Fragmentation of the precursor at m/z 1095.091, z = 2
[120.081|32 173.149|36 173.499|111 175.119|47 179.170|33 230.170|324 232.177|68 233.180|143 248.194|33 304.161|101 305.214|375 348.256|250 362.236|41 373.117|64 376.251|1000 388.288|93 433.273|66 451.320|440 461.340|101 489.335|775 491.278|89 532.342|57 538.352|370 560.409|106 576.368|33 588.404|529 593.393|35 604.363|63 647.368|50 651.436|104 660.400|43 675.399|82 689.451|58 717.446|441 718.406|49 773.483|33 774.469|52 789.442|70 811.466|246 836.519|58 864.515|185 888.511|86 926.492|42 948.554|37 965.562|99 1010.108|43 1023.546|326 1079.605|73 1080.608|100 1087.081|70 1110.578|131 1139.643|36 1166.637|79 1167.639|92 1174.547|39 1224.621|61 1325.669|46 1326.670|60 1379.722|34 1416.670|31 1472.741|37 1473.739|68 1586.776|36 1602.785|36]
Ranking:
1. (tmtpro)-ALVEFTNSPDC(cam)LSK(tmtpro) | 99%
Mods: a TMTpro tag on the N-terminus, carbamidomethylation on C11 and a TMTpro tag on K14
Calculated mass: 2188.1695 Da
Intensity explained: 72%
Backbone bonds with an ion: 13 of 13
Species: Rattus norvegicus
Neutral mass: 2188.167 Da
Order not fixed by the main ion series: none
Matched peaks: [(451.320, "y1+"), (538.352, "y2+"), (651.436, "y3+"), (811.466, "y4+"), (926.492, "y5+"), (1023.546, "y6+"), (1110.578, "y7+"), (1224.621, "y8+"), (1325.669, "y9+"), (1472.741, "y10+"), (376.251, "b1+"), (489.335, "b2+"), (588.404, "b3+"), (717.446, "b4+"), (864.515, "b5+"), (965.562, "b6+"), (1079.605, "b7+"), (1166.637, "b8+"), (348.256, "a1+"), (461.340, "a2+"), (560.409, "a3+"), (689.451, "a4+"), (836.519, "a5+"), (373.117, "PDC(cam) internal"), (120.081, "immonium F"), (305.214, "intact tag"), (1167.639, "b8+ iso1"), (1326.670, "y9+ iso1")]
Further peaks fit a co-eluting peptide: (tmtpro)-GEIAVLEATVQNNQDER [z=2] - y1+ 175.119, y2+ 304.161, b2+ 491.278, b3+ 604.363, b4+ 675.399, b5+ 774.469, y10+ 1174.547, y12+ 1416.670, y14+ 1586.776

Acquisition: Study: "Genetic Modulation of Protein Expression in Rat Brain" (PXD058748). The sample was taken from Rattus norvegicus. Sample conditions: material: whole brain. The protease here was trypsin. Instrument = Orbitrap Fusion; fragmentation = HCD.